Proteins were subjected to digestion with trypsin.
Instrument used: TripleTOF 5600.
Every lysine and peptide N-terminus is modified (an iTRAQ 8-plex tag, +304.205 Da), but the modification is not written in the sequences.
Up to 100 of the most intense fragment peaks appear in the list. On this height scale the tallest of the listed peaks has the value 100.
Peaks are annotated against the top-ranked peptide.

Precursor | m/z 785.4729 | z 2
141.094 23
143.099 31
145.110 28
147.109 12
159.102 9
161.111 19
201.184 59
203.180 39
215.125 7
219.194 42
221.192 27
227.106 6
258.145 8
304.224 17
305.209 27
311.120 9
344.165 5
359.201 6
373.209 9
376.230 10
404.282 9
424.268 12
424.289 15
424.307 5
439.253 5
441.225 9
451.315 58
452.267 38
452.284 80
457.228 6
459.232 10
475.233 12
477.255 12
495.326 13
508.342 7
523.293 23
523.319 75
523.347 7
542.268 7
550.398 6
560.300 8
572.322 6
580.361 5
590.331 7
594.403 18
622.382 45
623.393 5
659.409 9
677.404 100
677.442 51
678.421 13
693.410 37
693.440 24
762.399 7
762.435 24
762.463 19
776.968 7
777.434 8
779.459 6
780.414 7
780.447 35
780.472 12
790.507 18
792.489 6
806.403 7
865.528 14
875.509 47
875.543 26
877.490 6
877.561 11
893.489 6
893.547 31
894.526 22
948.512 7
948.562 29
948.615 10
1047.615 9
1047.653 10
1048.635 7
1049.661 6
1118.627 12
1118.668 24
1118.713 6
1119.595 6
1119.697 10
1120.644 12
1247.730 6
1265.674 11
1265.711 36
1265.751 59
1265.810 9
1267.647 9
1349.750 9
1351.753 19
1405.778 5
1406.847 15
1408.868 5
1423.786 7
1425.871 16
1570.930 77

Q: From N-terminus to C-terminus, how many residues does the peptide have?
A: 9 residues in total.

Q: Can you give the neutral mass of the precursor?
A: Neutral mass = 2 × (m/z − 1.00728) = 1568.931 Da.

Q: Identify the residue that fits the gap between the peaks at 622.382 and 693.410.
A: Here the gap is 71.028, a match for alanine (A) with its residue mass of 71.037.

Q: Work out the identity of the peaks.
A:
| m/z | ion |
|---|---|
| 451.315 | y1 |
| 580.361 | y2 |
| 677.404 | y3 |
| 790.507 | y4 |
| 877.561 | y5 |
| 439.253 | y5^2 |
| 948.562 | y6 |
| 1047.653 | y7 |
| 1118.668 | y8 |
| 452.284 | b1 |
| 523.319 | b2 |
| 622.382 | b3 |
| 693.410 | b4 |
| 780.447 | b5 |
| 893.547 | b6 |
| 1119.595 | b8 |
| 659.409 | y3-H2O |
| 762.435 | b5-H2O |
| 875.543 | b6-H2O |
| 424.289 | a1 |
| 495.326 | a2 |
| 594.403 | a3 |
| 776.968 | precursor-NH3^2 |
| 258.145 | VAS internal |
| 305.209 | whole tag |
| 623.393 | b3+i |

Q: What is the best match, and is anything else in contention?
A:
* FAVASIPEK (0.99)

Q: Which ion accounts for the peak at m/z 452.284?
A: The annotation at m/z 452.284 is b1, which stands for the first residue (F), charge 1+.

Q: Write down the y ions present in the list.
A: y1, y2, y3, y4, y5, y6, y7 and y8.

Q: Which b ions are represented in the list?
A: b1, b2, b3, b4, b5, b6 and b8.